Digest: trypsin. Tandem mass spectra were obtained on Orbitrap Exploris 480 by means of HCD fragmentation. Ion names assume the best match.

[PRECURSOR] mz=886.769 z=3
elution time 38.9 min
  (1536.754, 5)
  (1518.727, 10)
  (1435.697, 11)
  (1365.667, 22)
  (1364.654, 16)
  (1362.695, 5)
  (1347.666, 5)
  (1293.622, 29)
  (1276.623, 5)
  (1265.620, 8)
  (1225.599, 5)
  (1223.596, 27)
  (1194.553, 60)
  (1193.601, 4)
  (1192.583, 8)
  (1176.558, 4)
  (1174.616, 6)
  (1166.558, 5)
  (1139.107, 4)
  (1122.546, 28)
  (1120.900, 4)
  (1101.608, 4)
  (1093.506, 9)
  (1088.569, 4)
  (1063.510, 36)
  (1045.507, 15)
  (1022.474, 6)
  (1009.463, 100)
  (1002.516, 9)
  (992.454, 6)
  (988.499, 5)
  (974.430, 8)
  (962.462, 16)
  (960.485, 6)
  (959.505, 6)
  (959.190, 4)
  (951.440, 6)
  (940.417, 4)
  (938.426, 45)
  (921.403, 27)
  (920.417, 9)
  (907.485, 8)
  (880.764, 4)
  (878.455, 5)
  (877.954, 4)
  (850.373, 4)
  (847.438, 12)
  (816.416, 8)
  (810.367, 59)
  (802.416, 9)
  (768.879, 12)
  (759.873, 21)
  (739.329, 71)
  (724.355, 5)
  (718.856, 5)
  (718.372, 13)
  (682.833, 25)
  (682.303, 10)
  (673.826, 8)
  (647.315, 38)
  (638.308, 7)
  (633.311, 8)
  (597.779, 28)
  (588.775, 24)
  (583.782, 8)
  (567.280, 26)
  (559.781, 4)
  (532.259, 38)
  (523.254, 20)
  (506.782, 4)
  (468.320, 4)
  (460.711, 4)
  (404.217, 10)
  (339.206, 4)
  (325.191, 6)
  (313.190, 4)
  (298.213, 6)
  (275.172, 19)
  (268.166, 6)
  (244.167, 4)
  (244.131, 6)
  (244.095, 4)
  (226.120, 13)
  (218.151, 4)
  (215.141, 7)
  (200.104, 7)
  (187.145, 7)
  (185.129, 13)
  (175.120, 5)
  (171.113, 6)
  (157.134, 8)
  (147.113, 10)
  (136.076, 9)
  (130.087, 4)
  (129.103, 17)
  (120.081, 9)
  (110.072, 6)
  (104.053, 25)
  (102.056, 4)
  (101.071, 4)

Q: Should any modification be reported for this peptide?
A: Nope.

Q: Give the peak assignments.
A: y1 +K (147.11) | y2 +A (218.15) | y3 +G (275.17) | y4 +E (404.22) | y5 +Y (567.28) | y6 +D (682.30) | y7 +G (739.33) | y8 +A (810.37) | y9 +Q (938.43) | y10 +A (1009.46) | y11 +L (1122.55) | y12 +T (1223.60) | y14 +AA (1365.67) | b7 (847.44) | b8 +D (962.46) | b9 +T (1063.51) | b9^2 (532.26) | b10 +M (1194.55) | b10^2 (597.78) | b11 +V (1293.62) | b11^2 (647.32) | b12 +A (1364.65) | b12^2 (682.83) | b13 +A (1435.70) | b14 +T (1536.75) | b14^2 (768.88) | b18^2 (960.49) | y1-H2O (129.10) | y1-NH3 (130.09) | y9-H2O (920.42) | y9-NH3 (921.40) | y9-H2O^2 (460.71) | y13-H2O (1276.62) | y14-H2O (1347.67) | y15-NH3^2 (724.36) | b9-H2O (1045.51) | b9-H2O^2 (523.25) | b10-H2O^2 (588.78) | b11-H2O^2 (638.31) | b12-H2O^2 (673.83) | b14-H2O (1518.73) | b14-H2O^2 (759.87) | b15-H2O^2 (816.42) | a10 (1166.56) | a11 (1265.62) | precursor-H2O^3 (880.76) | LA-CO internal (157.13) | VA internal (171.11) | LA internal (185.13) | TL-CO internal (187.15) | AQ internal (200.10) | TL internal (215.14) | AAT-H2O internal (226.12) | AGD internal (244.10) | AAT internal (244.13) | LAQ internal (313.19) | Imm-Q (101.07) | Imm-E (102.06) | Imm-M (104.05) | Imm-F (120.08) | Imm-Y (136.08)

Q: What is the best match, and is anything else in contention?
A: AFRETLEDTMVAATLAQAGDYEGAK (confidence 99%)

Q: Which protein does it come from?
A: Response regulator (DVU_2966, Q726Z0, Nitratidesulfovibrio vulgaris), residues 119 to 143.

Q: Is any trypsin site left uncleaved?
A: 1, located after R3.

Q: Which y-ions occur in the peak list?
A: y1, y2, y3, y4, y5, y6, y7, y8, y9, y10, y11, y12 and y14.